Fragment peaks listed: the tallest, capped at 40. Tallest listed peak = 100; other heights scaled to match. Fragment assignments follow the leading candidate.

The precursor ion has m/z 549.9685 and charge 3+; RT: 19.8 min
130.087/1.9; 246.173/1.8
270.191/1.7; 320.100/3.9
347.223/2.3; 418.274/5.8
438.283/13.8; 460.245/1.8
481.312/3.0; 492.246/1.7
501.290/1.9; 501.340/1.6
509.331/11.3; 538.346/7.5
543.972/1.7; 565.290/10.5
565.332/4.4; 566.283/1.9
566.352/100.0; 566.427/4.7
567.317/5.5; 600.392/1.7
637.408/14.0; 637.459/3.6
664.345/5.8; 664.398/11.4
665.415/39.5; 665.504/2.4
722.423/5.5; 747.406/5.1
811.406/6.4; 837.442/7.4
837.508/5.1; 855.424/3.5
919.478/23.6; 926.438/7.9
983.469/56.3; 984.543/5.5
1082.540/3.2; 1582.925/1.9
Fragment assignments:
ion	m/z
y2	246.173
y3	347.223
y4	418.274
y5	565.290
y6	664.345
y7	811.406
y8	926.438
y9	983.469
y9^2+	492.246
y10	1082.540
b2	270.191
b4	438.283
b5	509.331
b6	566.352
b7	665.415
b8	722.423
b9	837.442
y1-17	130.087
y7-64	747.406
a6	538.346
a7	637.408
prec-18^3+	543.972
Proposed peptides: {"RLPAAGVGDM[+15.9949]VM[+15.9949]ATVK": "confident"}
Monoisotopic mass: 1646.8484 Da
Cleavages seen: 12 of 15
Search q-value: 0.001

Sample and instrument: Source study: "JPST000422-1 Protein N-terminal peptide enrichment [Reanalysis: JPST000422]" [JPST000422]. HEK293T lysate in PTS buffer, TrypN digestion, SDB StageTip desalting; SCX HPLC (BioIEX) KCl gradient at pH 2.6, 1-min fractions; C18 nanoLC-MS/MS on Orbitrap Fusion Lumos, HCD top10. The sample: run type: fraction series; organism: Homo sapiens; strain: HEK293T; material: cells; extract: TrypN digest, SCX salt gradient fractionation; fraction: SCX fraction 32. Enzyme: trypsin. Which instrument? Orbitrap Fusion Lumos.